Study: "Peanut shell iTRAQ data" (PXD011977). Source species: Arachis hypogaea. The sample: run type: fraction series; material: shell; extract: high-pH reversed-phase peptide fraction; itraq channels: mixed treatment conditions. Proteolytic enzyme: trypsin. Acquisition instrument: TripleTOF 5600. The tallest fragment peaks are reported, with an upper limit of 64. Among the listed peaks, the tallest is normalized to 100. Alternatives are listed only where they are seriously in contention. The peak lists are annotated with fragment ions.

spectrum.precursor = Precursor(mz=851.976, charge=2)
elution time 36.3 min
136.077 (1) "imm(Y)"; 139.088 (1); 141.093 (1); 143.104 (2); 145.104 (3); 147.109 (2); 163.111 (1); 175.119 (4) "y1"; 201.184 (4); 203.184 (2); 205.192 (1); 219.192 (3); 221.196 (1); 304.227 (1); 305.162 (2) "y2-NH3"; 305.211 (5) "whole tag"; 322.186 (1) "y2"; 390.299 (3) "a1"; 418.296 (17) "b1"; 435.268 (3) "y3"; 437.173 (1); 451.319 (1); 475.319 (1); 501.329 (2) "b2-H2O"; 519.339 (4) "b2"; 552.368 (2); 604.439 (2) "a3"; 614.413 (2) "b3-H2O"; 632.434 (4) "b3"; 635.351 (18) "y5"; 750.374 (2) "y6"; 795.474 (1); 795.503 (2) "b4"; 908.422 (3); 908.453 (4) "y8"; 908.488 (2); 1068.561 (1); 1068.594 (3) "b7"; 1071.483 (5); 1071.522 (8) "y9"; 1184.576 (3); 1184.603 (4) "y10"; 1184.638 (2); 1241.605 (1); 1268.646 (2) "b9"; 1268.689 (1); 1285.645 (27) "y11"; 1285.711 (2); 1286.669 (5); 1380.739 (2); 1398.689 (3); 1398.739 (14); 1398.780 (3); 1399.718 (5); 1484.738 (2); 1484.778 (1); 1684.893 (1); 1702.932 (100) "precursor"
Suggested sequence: [iTRAQ8plex]-ITLYGTDAEIFR
Certainty: high
Modified residues: an iTRAQ 8-plex tag on the N-terminus
Explained intensity: 71%
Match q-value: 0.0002
Protein match: DNA repair RAD52-like protein (Ahy_B03g067332, A0A445A6K5)
Protein's organism: Arachis hypogaea
Measured neutral mass: 1701.937 Da
Order not fixed by the main ion series: G5-T6, A8-E9